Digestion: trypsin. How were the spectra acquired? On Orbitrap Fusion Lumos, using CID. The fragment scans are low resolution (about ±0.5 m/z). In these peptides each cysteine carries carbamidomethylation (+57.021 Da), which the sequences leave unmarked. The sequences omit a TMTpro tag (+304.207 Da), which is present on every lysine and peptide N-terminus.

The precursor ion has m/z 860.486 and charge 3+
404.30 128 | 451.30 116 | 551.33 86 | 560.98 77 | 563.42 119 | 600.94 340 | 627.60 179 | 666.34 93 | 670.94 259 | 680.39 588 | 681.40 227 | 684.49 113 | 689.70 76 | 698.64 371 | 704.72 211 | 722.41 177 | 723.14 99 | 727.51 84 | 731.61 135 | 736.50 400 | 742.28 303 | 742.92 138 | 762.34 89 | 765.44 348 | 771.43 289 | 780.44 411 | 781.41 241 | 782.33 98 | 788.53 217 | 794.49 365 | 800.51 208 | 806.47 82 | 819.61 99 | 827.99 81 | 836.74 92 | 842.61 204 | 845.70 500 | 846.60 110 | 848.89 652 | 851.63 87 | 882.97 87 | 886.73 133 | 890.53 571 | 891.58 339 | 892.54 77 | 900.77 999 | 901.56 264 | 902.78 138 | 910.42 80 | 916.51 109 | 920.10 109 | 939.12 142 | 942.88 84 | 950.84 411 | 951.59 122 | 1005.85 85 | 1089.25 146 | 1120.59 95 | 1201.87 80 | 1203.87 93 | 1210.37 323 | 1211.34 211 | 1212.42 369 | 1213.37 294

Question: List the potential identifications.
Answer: VFEPLPHENKPLTLSSY [confident, 99%]

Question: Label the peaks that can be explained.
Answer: 404.30: b1, 451.30: y4-H2O, 551.33: b2, 600.94: b10 3+, 627.60: b8 2+, 680.39: b3, 681.40: b3 isotope, 684.49: b9 2+, 742.28: b14 3+, 762.34: y7-H2O, 780.44: y7, 781.41: y7 isotope, 845.70: y12 2+, 890.53: b5, 891.58: b5 isotope, 900.77: b10 2+, 950.84: y14 2+, 1005.85: b12 2+

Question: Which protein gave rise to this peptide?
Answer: Cystatin-B (Cstb, P01041), residues 69 to 85.

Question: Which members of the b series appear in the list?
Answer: b1, b2, b3, b5, b8, b9, b10, b12 and b14.